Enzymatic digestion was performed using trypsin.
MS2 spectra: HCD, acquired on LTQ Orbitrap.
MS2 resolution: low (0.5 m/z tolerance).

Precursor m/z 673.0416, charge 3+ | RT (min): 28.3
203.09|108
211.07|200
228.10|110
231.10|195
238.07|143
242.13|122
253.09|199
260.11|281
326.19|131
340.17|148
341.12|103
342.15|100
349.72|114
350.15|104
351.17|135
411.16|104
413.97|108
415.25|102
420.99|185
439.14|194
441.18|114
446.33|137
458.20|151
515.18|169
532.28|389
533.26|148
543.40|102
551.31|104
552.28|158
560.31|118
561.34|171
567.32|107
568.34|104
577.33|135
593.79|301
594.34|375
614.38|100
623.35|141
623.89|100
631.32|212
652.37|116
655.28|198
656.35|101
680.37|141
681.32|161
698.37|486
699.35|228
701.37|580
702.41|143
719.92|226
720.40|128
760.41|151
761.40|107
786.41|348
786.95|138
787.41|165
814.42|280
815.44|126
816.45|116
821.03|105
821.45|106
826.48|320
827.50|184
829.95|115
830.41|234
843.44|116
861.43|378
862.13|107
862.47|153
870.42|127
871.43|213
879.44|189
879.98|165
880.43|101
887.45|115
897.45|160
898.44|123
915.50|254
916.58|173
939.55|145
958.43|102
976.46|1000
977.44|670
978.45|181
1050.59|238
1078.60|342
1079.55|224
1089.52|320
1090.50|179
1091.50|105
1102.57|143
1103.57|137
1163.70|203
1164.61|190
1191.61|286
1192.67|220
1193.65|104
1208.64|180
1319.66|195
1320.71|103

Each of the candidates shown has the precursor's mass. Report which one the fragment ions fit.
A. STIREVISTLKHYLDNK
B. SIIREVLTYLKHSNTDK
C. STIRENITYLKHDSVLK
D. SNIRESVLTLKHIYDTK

Result: C, STIRENITYLKHDSVLK. Totals of matched b and y ions: 8 for A, 7 for B, 21 for C and 3 for D.

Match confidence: 99%
Marked peaks: y2 at 260.11, y4 at 446.33, y5 at 561.34, y6 at 698.37, y7 at 826.48, y8 at 939.55, y9 at 1102.57, y9++ at 552.28, b6 at 701.37, b6++ at 351.17, b7 at 814.42, b8 at 915.50, b9 at 1078.60, b10 at 1191.61, b11 at 1319.66, b13++ at 786.41, b14++ at 829.95, b15++ at 879.44, y6-H2O at 680.37, y6-NH3 at 681.32, b8-H2O at 897.45, b4 or b8++ at 458.20, y6 isotope at 699.35, b6 isotope at 702.41, b7 isotope at 815.44, y7 isotope at 827.50, b8 isotope at 916.58, b9 isotope at 1079.55, b10 isotope at 1192.67, b11 isotope at 1320.71